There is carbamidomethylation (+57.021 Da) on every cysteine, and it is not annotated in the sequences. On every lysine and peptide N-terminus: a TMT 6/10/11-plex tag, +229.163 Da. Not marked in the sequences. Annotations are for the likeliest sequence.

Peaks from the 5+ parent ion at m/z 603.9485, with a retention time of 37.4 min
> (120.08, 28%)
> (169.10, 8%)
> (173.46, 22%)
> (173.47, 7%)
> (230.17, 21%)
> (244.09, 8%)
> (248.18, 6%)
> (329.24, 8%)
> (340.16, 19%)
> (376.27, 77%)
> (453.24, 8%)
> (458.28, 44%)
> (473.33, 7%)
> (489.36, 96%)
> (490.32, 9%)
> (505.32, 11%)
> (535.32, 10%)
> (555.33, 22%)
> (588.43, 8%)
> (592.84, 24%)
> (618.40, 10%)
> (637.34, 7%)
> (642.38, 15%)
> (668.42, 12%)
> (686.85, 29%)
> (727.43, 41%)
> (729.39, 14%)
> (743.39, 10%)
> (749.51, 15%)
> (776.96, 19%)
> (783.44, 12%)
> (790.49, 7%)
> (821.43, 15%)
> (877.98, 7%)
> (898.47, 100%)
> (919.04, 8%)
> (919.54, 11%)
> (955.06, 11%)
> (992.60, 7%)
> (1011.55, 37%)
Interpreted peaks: 376.27 y1 +K, 489.36 y2 +L, 749.51 y4 +FL, 592.84 y8²⁺, 642.38 y9²⁺ +V, 727.43 y11²⁺ +GL, 776.96 y12²⁺ +V, 919.04 y15²⁺ +GNI, 329.24 b1 +V, 458.28 b2 +E, 555.33 b3 +P, 668.42 b4 +I, 783.44 b5 +D, 898.47 b6 +D, 1011.55 b7 +L, 169.10 int(PA), 340.16 int(PAGN), 453.24 int(PAGNI), 120.08 imm(F), 230.17 tag ion, 919.54 y15²⁺ isotope
Ranked matches:
1. VEPIDDLPAGNIVGLVGIDQFLLK with a sodium ion in place of a proton (+21.982 Da) (unlocalised): 90%
From protein: Elongation factor 2 (CTHT_0033570, G0S5T7)

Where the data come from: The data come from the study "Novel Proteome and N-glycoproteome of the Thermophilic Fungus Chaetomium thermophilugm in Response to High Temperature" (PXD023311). Sample species: Thermochaetoides thermophila. Conditions of this sample: strain: CGMCC 3.17990; material: mycelium; medium: CCM medium; time: 3 days growth; temperature: 30, 50 and 55 °C mixed in one TMT set; fraction: 10. Protease: trypsin. How were the spectra acquired? On Q Exactive Plus, using HCD.